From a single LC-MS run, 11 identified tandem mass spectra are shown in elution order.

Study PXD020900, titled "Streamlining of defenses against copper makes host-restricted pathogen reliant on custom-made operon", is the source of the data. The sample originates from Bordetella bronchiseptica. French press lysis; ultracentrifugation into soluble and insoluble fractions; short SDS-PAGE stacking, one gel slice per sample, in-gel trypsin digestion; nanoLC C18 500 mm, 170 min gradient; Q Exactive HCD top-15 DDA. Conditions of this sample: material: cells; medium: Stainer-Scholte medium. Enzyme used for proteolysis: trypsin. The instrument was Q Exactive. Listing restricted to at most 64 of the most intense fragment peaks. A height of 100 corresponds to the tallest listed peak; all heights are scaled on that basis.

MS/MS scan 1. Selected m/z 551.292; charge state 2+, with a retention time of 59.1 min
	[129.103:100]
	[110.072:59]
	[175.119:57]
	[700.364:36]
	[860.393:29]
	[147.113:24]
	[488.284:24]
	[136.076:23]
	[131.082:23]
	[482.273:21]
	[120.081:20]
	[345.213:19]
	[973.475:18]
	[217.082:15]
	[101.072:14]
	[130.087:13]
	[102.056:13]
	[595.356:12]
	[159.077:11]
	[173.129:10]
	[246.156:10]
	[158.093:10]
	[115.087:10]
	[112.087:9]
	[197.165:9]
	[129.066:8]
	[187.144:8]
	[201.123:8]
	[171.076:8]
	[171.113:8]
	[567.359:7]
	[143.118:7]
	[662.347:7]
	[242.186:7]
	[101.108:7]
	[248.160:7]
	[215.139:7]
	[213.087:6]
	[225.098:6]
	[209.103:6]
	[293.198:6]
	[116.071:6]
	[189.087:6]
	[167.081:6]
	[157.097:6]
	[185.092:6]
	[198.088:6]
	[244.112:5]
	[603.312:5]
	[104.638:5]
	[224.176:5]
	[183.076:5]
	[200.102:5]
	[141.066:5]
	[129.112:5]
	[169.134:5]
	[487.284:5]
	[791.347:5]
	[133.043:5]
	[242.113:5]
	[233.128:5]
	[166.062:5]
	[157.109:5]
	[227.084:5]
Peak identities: 175.12 -> y1 +R, 488.28 -> y4 +LAE, 603.31 -> y5 +D, 700.36 -> y6 +P, 860.39 -> y7 +C(+57.02), 973.48 -> y8 +L, 242.19 -> b2 +KL, 157.11 -> y1-H2O, 158.09 -> y1-NH3, 224.18 -> b2-H2O, 101.11 -> a1, 102.06 -> E immonium, 112.09 -> R-NH3 immonium, 129.11 -> R immonium, 133.04 -> C(cam) immonium
Peptide: KLC(+57.02)PDLAER (prob. 0.99)
Modified residues: carbamidomethylation on C3
Calculated mass: 1100.5648 Da
Matched intensity: 29%
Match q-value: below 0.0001
Stretches of unproven order: L6-E8

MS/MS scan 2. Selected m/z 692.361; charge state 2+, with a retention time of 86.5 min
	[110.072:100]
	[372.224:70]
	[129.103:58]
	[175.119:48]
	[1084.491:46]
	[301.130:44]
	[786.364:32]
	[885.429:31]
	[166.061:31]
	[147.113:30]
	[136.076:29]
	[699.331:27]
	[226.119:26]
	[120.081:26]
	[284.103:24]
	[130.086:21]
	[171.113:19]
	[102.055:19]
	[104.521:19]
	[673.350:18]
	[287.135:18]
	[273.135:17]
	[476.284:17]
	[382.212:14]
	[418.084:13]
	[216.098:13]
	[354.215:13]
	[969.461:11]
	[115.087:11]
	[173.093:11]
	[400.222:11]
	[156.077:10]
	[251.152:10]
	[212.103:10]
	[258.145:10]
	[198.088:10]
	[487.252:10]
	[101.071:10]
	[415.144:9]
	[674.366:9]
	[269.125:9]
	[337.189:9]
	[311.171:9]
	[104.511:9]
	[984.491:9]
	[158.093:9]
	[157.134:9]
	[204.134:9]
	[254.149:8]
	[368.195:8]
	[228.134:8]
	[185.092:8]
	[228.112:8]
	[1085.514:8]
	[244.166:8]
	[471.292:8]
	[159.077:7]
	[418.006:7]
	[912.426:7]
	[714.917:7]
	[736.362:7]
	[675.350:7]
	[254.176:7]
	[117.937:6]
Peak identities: 147.11 -> y1 +K, 372.22 -> y3 +PQ, 487.25 -> y4 +D, 699.33 -> y6 +PD, 786.36 -> y7 +S, 885.43 -> y8 +V, 984.49 -> y9 +V, 171.11 -> b2 +LG, 228.13 -> b3 +G, 400.22 -> b5 +TA, 129.10 -> y1-H2O, 130.09 -> y1-NH3, 258.15 -> y2-NH3, 354.22 -> y3-H2O, 311.17 -> b4-H2O, 382.21 -> b5-H2O, 198.09 -> int. GGT-H2O, 216.10 -> int. GGT, 287.14 -> int. GGTA, 415.14 -> int. SPDD, 101.07 -> Q immonium
Peptide: LGGTAVVSPDDPQK (prob. 0.99)
Modified residues: none
Calculated mass: 1382.7042 Da
Matched intensity: 38%
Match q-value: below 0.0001
Stretches of unproven order: L1-G2, T4-A5, P9-D10, P12-Q13

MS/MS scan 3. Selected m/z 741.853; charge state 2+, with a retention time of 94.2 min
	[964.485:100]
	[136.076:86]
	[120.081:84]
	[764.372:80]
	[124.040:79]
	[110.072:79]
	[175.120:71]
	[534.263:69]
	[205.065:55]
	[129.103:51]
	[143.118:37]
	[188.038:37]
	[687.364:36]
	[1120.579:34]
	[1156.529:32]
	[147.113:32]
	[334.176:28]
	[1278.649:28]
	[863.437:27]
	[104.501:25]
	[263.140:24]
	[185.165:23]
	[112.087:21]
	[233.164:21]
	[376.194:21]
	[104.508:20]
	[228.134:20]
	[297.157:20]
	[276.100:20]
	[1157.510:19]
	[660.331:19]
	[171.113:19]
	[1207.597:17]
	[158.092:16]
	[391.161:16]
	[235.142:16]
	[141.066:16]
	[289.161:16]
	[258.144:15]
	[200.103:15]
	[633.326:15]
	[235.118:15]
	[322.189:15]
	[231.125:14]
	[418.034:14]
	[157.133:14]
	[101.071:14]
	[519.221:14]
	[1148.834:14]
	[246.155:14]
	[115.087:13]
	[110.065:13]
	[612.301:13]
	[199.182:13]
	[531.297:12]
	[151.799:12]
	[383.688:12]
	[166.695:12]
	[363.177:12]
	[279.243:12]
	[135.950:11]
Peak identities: 175.12 -> y1 +R, 322.19 -> y2 +F, 764.37 -> y6, 863.44 -> y7 +V, 964.49 -> y8 +T, 1120.58 -> y10 +GV, 1207.60 -> y11 +S, 1278.65 -> y12 +A, 205.07 -> b2 +GM(+15.99), 276.10 -> b3 +A, 519.22 -> b6 +SGV, 158.09 -> y1-NH3, 141.07 -> b2-CH4SO, 258.14 -> int. GVT, 101.07 -> Q immonium, 112.09 -> R-NH3 immonium, 120.08 -> F immonium
Peptide: GM(+15.99)ASGVTVGEQQFR (prob. 0.99)
Modified residues: oxidation on M2
Calculated mass: 1481.6933 Da
Matched intensity: 36%
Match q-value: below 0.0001
Stretches of unproven order: G1-M2, G5-V6, G9-Q12

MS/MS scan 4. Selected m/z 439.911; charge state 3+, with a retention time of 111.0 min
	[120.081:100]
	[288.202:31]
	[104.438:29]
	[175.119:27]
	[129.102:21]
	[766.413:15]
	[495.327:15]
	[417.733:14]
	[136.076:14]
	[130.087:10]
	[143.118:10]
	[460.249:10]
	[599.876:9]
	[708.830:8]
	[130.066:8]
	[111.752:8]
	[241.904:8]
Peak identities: 175.12 -> y1 +R, 288.20 -> y2 +L, 460.25 -> y4 +GD, 495.33 -> b5, 120.08 -> F immonium
Peptide: KPVGIFTDGDLR (prob. 0.90)
Modified residues: none
Calculated mass: 1316.7089 Da
Matched intensity: 54%
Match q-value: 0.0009
Stretches of unproven order: K1-I5, F6-D8, G9-D10

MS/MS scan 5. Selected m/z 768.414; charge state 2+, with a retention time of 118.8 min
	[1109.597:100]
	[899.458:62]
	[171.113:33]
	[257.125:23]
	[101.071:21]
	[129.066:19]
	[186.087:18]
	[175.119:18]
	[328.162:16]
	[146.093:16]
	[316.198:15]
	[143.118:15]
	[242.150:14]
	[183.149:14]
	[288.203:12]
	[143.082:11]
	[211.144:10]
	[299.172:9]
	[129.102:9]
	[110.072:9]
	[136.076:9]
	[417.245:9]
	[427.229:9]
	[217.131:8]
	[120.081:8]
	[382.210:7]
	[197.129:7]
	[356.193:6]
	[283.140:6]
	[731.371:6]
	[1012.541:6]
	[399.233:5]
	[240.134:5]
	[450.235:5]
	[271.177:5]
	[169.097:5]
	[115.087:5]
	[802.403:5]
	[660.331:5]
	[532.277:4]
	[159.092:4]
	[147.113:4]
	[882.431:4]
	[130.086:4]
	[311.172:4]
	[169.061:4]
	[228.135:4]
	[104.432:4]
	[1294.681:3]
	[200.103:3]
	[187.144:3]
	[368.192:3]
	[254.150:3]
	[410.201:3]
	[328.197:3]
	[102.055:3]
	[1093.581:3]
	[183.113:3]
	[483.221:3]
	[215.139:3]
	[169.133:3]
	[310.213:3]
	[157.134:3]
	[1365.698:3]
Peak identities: 175.12 -> y1 +R, 288.20 -> y2 +L, 417.25 -> y3 +E, 532.28 -> y4 +D, 660.33 -> y5 +Q, 731.37 -> y6 +A, 802.40 -> y7 +A, 899.46 -> y8 +P, 450.24 -> y8++, 1012.54 -> y9 +L, 1109.60 -> y10 +P, 1294.68 -> y12 +GQ, 1365.70 -> y13 +A, 171.11 -> b2 +VA, 242.15 -> b3 +A, 299.17 -> b4 +G, 427.23 -> b5 +Q, 271.18 -> y2-NH3, 399.23 -> y3-H2O, 882.43 -> y8-NH3, 410.20 -> b5-NH3, 143.12 -> a2, 115.09 -> int. AA-CO, 129.07 -> int. AG, 143.08 -> int. AA, 169.10 -> int. PA, 183.15 -> int. PL-CO, 186.09 -> int. GQ, 200.10 -> int. AQ, 211.14 -> int. PL, 240.13 -> int. PAA, 257.13 -> int. AGQ, 283.14 -> int. GQP, 328.16 -> int. AAGQ, 368.19 -> int. PAAQ, 483.22 -> int. PAAQD, 101.07 -> Q immonium, 102.06 -> E immonium
Peptide: VAAGQPLPAAQDELR (prob. 0.99)
Modified residues: none
Calculated mass: 1534.8104 Da
Matched intensity: 77%
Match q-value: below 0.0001
Stretches of unproven order: V1-A2

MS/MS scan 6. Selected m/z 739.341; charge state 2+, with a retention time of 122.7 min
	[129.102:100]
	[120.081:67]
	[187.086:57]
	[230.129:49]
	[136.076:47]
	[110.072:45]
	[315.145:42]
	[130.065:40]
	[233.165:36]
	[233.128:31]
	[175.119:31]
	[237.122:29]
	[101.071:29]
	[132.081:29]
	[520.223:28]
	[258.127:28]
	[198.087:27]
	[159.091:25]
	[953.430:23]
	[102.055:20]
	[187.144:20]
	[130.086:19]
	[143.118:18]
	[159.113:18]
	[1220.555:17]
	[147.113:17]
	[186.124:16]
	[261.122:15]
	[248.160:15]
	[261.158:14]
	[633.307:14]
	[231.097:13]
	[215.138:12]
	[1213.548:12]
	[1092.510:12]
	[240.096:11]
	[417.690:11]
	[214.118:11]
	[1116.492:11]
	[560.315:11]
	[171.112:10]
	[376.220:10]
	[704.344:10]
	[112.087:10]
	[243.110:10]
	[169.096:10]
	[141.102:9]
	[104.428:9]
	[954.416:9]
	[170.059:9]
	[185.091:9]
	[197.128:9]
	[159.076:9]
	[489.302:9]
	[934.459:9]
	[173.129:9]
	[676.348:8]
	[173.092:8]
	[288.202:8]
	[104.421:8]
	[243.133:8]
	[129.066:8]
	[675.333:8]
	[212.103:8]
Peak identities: 520.22 -> y4, 633.31 -> y5 +L, 704.34 -> y6 +A, 1092.51 -> y10, 1220.56 -> y12 +GA, 315.15 -> b3 +AWG, 230.13 -> a2, 102.06 -> E immonium, 159.09 -> W immonium
Peptide: AWGASATEALKEDE (prob. 0.90)
Modified residues: none
Calculated mass: 1476.6733 Da
Matched intensity: 17%
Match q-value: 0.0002
Stretches of unproven order: A1-W2, S5-E8, K11-E14

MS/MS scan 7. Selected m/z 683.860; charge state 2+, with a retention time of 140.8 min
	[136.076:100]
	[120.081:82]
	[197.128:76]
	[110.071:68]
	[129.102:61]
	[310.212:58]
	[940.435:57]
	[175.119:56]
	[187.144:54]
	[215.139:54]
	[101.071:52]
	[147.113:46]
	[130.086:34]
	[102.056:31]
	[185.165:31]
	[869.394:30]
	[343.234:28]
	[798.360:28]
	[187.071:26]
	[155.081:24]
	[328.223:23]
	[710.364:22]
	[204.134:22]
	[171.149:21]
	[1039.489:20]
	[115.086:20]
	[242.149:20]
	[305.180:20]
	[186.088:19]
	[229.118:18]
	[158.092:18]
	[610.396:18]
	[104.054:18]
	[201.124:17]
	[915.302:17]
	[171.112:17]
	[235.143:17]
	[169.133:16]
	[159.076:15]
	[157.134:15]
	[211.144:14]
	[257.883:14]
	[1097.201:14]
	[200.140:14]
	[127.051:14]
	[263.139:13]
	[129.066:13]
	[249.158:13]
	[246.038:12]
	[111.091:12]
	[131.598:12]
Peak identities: 147.11 -> y1 +K, 204.13 -> y2 +G, 305.18 -> y3 +T, 798.36 -> y8, 869.39 -> y9 +A, 940.44 -> y10 +A, 1039.49 -> y11 +V, 215.14 -> b2 +IT, 328.22 -> b3 +L, 129.10 -> y1-H2O, 130.09 -> y1-NH3, 197.13 -> b2-H2O, 310.21 -> b3-H2O, 187.14 -> a2, 242.15 -> int. VAA, 120.08 -> F immonium
Peptide: ITLVAAGSSDFTGK (prob. 0.90)
Modified residues: none
Calculated mass: 1365.7140 Da
Matched intensity: 45%
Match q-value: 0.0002
Stretches of unproven order: I1-T2, G7-F11

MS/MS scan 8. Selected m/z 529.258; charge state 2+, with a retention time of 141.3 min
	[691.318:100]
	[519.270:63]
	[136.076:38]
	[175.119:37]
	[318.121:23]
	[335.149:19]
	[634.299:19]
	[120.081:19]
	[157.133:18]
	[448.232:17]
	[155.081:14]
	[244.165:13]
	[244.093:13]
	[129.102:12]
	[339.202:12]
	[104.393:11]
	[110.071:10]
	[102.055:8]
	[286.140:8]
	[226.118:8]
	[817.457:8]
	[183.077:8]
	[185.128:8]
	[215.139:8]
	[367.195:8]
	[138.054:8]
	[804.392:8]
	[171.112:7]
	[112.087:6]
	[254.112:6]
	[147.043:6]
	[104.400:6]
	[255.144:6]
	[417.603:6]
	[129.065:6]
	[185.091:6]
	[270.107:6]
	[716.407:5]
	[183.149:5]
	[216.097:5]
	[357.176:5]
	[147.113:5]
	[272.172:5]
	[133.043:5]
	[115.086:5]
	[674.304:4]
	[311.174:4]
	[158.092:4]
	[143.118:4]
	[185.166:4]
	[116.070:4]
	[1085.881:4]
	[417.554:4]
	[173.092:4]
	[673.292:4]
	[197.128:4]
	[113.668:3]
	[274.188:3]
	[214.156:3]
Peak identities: 175.12 -> y1 +R, 335.15 -> y2 +C(+57.02), 448.23 -> y3 +I, 519.27 -> y4 +A, 634.30 -> y5 +D, 691.32 -> y6 +G, 804.39 -> y7 +L, 183.08 -> b2 +(-17.03)-QA, 254.11 -> b3 +A, 367.20 -> b4 +L, 158.09 -> y1-NH3, 318.12 -> y2-NH3, 155.08 -> a2, 226.12 -> a3, 339.20 -> a4, 143.12 -> int. LG-CO, 157.13 -> int. AL-CO, 171.11 -> int. LG, 185.13 -> int. AL, 244.09 -> int. GDA, 286.14 -> int. LGD, 357.18 -> int. ALGD, 112.09 -> R-NH3 immonium, 133.04 -> C(cam) immonium
Peptide: (-17.03)-QAALGDAIC(+57.02)R (prob. 0.99)
Modified residues: cyclisation to pyroglutamate on the N-terminus and carbamidomethylation on C9
Calculated mass: 1056.5022 Da
Matched intensity: 62%
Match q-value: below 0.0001
Stretches of unproven order: Q1-A2

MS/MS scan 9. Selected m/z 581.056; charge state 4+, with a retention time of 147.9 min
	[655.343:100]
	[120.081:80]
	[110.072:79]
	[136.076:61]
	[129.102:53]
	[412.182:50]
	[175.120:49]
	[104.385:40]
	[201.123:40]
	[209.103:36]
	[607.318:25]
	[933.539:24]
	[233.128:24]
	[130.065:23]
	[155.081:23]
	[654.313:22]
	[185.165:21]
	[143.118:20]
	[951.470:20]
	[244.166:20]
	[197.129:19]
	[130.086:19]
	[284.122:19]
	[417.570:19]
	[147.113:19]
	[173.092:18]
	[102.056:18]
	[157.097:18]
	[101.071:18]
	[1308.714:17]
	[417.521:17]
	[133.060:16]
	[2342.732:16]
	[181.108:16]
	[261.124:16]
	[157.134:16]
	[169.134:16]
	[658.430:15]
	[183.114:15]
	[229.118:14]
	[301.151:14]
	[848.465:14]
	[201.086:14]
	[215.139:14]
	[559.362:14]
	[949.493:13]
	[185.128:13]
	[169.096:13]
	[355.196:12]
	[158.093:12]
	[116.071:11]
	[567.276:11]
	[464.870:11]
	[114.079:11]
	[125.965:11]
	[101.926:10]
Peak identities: 147.11 -> y1 +K, 244.17 -> y2 +P, 655.34 -> y6, 567.28 -> b4, 654.31 -> b5 +S, 949.49 -> b8 +PVV, 129.10 -> y1-H2O, 130.09 -> y1-NH3, 355.20 -> y3-NH3, 284.12 -> int. PGE, 412.18 -> int. PGEQ, 101.07 -> Q immonium, 102.06 -> E immonium, 110.07 -> H immonium, 136.08 -> Y immonium
Peptide: SRHWSPVVGTLSPYVPGEQPK (prob. 0.90)
Modified residues: none
Calculated mass: 2320.1964 Da
Matched intensity: 38%
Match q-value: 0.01
Stretches of unproven order: S1-W4, P6-V8, G9-V15, P16-Q19

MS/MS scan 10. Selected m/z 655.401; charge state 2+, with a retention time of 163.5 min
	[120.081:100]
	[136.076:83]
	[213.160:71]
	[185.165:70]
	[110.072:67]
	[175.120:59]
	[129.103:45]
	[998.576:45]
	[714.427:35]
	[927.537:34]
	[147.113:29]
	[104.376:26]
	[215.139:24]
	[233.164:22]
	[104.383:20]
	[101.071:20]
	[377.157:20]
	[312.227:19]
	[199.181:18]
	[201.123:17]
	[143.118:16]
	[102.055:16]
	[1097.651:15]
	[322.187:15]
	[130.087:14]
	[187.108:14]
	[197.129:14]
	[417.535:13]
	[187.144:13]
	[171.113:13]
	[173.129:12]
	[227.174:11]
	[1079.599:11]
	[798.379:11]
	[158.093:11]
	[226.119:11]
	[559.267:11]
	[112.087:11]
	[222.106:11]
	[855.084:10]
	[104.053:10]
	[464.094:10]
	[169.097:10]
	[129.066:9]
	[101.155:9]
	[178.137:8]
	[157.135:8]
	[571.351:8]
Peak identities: 175.12 -> y1 +R, 714.43 -> y7, 927.54 -> y10 +GGV, 998.58 -> y11 +A, 1097.65 -> y12 +V, 213.16 -> b2 +LV, 312.23 -> b3 +V, 158.09 -> y1-NH3, 185.17 -> a2, 112.09 -> R-NH3 immonium
Peptide: LVVAGGVGANALLR (prob. 0.90)
Modified residues: none
Calculated mass: 1308.7878 Da
Matched intensity: 32%
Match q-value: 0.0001
Stretches of unproven order: L1-V2, G5-V7, G8-L13

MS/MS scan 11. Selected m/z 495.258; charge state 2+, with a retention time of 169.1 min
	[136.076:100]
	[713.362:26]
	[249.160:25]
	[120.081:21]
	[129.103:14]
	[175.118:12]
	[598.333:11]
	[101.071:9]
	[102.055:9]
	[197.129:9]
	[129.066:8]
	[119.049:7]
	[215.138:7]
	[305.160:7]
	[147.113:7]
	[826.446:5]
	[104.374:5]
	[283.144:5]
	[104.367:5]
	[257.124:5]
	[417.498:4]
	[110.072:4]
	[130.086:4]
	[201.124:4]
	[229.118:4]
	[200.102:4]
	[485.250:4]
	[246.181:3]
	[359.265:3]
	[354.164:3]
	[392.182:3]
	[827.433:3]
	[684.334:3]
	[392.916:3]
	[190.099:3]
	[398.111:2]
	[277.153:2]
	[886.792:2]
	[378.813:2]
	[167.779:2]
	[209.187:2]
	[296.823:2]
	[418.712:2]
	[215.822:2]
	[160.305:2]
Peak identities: 175.12 -> y1 +R, 485.25 -> y3 +YF, 598.33 -> y4 +L, 713.36 -> y5 +D, 826.45 -> y6 +L, 277.15 -> b2 +YL, 392.18 -> b3 +D, 305.16 -> y2-NH3, 249.16 -> a2, 201.12 -> int. LD-CO, 229.12 -> int. LD, 120.08 -> F immonium, 136.08 -> Y immonium
Peptide: YLDLYFR (prob. 0.99)
Modified residues: none
Calculated mass: 988.5018 Da
Matched intensity: 61%
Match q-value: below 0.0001
Stretches of unproven order: Y5-F6